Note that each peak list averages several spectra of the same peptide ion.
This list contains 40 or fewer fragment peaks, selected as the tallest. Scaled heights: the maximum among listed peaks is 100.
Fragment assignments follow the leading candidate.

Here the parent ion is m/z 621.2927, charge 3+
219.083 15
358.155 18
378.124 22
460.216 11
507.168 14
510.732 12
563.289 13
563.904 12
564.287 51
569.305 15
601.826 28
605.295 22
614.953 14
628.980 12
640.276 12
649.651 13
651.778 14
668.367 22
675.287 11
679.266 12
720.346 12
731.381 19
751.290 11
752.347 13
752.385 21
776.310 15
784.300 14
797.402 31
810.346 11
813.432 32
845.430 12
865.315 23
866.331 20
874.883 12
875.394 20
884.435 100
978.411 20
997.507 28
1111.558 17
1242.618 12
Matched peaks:
y_5: 569.305
y_6: 668.367
y_7: 797.402
y_8: 884.435
y_9: 997.507
y_10: 1111.558
y_11: 1242.618
y_14++: 810.346
y_15++: 874.883
b_3: 358.155
b_6: 751.290
b_7: 865.315
b_8: 978.411
int. DFD: 378.124
int. EDFD: 507.168
b_7 isotope: 866.331
y_15++ isotope: 875.394
Proposed sequence: IEDFDMNLSEVDAHVK
Assignment confidence: confident
Bonds covered: 10 of 15
Order not fixed by the main ion series: F4-D5, D12-K16

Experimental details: Species of origin: Zea mays. Fragmentation was carried out by CID.